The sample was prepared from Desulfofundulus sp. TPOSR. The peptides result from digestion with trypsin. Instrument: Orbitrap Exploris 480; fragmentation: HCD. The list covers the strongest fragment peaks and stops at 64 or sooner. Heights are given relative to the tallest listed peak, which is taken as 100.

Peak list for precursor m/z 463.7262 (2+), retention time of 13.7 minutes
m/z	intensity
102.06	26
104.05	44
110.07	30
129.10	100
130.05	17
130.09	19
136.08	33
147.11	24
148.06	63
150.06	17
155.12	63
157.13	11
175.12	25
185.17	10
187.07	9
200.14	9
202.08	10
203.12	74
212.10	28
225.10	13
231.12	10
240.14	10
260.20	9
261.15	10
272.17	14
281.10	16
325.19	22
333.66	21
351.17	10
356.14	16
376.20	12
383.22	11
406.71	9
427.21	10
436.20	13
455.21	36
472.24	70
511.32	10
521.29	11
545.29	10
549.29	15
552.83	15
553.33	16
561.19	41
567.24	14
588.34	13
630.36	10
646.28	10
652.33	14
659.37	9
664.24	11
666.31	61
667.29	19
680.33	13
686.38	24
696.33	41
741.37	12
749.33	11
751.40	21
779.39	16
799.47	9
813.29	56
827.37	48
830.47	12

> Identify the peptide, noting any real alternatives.
VMSHPNIE
Certainty: strong

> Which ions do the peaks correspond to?
148.06 y_1; 261.15 y_2; 472.24 y_4; 696.33 y_6; 827.37 y_7; 231.12 b_2; 455.21 b_4; 666.31 b_6; 333.66 b_6++; 779.39 b_7; 130.05 y_1-H2O; 203.12 a_2; 427.21 a_4; 751.40 a_7; 325.19 internal PNI; 356.14 internal MSH; 436.20 internal SHPN; 102.06 imm E; 104.05 imm M; 110.07 imm H

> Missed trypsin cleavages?
There are none.

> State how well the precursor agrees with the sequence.
That is an error of +5.5 ppm, since the calculated m/z is 463.7237.